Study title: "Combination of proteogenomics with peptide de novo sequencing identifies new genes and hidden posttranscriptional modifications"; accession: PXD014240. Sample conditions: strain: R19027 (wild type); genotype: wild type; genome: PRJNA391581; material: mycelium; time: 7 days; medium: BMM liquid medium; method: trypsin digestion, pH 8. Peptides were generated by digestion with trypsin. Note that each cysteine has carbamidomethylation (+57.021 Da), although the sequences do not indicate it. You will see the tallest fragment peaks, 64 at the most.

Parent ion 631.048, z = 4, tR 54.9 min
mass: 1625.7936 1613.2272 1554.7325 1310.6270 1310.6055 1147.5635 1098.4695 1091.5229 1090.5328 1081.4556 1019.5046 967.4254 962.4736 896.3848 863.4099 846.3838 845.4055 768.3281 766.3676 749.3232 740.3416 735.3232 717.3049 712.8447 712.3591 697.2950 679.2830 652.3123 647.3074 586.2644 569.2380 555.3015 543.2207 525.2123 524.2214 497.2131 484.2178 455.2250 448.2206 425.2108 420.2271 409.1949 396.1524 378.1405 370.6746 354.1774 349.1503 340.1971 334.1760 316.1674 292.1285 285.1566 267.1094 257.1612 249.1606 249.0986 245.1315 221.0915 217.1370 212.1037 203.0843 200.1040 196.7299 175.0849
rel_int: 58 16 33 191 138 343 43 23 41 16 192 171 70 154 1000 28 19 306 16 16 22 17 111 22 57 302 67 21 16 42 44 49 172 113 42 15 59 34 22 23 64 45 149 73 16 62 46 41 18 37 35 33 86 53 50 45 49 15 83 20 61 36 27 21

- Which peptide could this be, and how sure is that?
  EHEFPGAQAMLYGAGVPNKDMMK
Chance of being right: 99%

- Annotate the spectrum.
  y3 409.1949; y4 524.2214; y5 652.3123; y6 766.3676; y7 863.4099; y8 962.4736; y9 1019.5046; y10 1090.5328; y11 1147.5635; y12 1310.6270; y13^2 712.3591; y15 1625.7936; b2 267.1094; b3 396.1524; b4 543.2207; b6 697.2950; b6^2 349.1503; b7 768.3281; b8 896.3848; b9 967.4254; b9^2 484.2178; b10 1098.4695; y7-18 845.4055; y7-17 846.3838; y12-17^2 647.3074; b2-18 249.0986; b3-18 378.1405; b4-18 525.2123; b6-18 679.2830; a7 740.3416; int(AQ) 200.1040; int(AM) 203.0843; int(PN) 212.1037; int(ML-28) 217.1370; int(YG) 221.0915; int(ML) 245.1315; int(GAGV) 285.1566; int(YGA) 292.1285; int(AML) 316.1674; int(LYG) 334.1760; int(PNK) 340.1971; int(PGAQ) 354.1774; int(PNKD) 455.2250; int(PNKDM) 586.2644; int(PNKDMM) 717.3049

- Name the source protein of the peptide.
  dihydroxy-acid dehydratase (SMACR_02039, A0A8S8ZSF6), residues 54 to 76.